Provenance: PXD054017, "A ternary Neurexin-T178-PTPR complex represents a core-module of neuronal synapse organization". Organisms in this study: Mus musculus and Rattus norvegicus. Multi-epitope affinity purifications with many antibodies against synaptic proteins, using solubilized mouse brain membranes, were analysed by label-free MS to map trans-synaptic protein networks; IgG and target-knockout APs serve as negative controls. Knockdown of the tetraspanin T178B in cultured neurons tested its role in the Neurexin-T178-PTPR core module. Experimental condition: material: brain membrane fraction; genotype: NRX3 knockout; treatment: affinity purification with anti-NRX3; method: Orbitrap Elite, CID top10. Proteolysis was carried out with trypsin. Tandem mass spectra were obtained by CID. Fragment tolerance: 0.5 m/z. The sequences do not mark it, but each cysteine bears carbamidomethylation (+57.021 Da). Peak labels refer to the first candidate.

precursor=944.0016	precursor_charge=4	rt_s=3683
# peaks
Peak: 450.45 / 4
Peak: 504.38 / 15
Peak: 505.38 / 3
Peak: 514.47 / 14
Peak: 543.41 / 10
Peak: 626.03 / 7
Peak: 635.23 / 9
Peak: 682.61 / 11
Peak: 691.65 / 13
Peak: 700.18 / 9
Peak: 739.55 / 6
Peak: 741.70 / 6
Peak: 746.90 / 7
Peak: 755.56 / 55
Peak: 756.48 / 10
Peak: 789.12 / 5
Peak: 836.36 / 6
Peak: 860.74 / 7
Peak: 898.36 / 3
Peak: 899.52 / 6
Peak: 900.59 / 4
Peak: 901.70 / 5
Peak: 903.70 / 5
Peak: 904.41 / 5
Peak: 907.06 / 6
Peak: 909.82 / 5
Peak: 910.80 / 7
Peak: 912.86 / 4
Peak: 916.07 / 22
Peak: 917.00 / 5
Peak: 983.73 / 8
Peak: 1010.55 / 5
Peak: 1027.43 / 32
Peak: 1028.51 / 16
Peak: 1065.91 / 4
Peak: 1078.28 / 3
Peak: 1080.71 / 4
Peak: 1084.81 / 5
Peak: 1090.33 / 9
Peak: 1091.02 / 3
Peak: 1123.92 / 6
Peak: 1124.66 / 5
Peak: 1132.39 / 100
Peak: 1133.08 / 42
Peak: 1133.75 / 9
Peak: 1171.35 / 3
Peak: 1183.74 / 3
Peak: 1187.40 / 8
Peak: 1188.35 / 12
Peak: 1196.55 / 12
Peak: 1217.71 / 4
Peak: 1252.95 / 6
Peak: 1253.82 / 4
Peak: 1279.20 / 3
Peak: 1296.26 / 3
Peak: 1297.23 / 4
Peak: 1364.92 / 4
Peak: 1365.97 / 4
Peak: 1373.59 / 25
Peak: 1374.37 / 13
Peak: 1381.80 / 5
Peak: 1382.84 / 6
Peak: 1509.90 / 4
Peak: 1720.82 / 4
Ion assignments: 543.41 -> y5 | 739.55 -> y7 | 1080.71 -> y10 | 1217.71 -> y11 | 789.12 -> y14²⁺ | 983.73 -> y17²⁺ | 1132.39 -> y20²⁺ | 1252.95 -> y22²⁺ | 1296.26 -> y23²⁺ | 1373.59 -> y25²⁺ | 916.07 -> y25³⁺ | 504.38 -> b4 | 899.52 -> b8 | 450.45 -> b8²⁺ | 514.47 -> b9²⁺ | 1124.66 -> b10 | 635.23 -> b12²⁺ | 1381.80 -> b13 | 691.65 -> b13²⁺ | 1509.90 -> b14 | 860.74 -> b16²⁺ | 1133.75 -> b31³⁺ | 1187.40 -> y21-H2O²⁺ | 1010.55 -> b9-NH3 | 1027.43 -> y18²⁺ or b9 | 1196.55 -> y21²⁺ or b22²⁺ | 505.38 -> b4 M+1 | 900.59 -> b8 M+1
ID: RPLHPALNQPGSLQPLSFQNPVYHLNNPVPAMPK isolated at M+1
Confidence in the match: weak
Runners-up: RPLHPALNQPGSLQPLSFQN(deam)PVYHLNNPVPAMPK, very weak; RPLHPALNQPGSLQPLSFQ(deam)NPVYHLNNPVPAMPK, very weak